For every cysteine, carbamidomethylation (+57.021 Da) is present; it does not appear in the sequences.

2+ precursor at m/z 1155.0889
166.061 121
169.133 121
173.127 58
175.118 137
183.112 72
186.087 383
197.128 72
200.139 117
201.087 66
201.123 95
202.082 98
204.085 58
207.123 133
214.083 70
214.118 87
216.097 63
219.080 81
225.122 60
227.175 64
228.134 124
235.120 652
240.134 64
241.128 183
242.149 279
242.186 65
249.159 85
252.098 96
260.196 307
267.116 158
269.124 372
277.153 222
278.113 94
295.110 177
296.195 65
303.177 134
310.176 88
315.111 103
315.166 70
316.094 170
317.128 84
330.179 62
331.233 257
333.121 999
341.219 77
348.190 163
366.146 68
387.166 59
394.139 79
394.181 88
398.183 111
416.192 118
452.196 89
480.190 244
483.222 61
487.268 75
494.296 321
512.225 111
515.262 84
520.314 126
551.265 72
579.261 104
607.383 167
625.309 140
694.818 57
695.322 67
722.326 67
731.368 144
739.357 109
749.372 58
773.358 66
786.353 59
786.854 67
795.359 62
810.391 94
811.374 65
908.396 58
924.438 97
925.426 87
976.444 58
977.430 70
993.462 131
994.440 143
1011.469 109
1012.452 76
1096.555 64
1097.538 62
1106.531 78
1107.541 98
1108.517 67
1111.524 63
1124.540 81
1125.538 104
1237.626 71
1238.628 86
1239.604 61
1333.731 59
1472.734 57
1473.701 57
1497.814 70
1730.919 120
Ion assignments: 260.196 is y(2), 331.233 is y(3), 494.296 is y(4), 607.383 is y(5), 1730.919 is y(15), 186.087 is b(2), 333.121 is b(3), 480.190 is b(4), 579.261 is b(5), 694.818 is b(12)^2, 795.359 is b(14)^2, 242.186 is y(2)-H2O, 269.124 is b(3)-CH4SO, 315.111 is b(3)-H2O, 316.094 is b(3)-NH3, 416.192 is b(4)-CH4SO, 515.262 is b(5)-CH4SO, 749.372 is b(7)-CH4SO, 786.353 is b(14)-H2O^2, 786.854 is b(14)-NH3^2, 452.196 is a(4), 551.265 is a(5), 315.166 is internal NSI, 348.190 is internal IYA, 366.146 is internal AM[Oxidation]F, 394.181 is internal M[Oxidation]FV, 398.183 is internal PHY, 512.225 is internal PHYN, 625.309 is internal PHYNL, 695.322 is b(12)^2 isotope
Candidate sequences:
1. NAM[Oxidation]FVPHYNLNANSIIYALK | 50%
2. NAM[Oxidation]FVPHYNLNANSILYALK | 50%
The I/L forms fit the peaks equally well.
Observed mass: 2308.163 Da

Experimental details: Digest: trypsin. For these spectra the fragmentation method was HCD.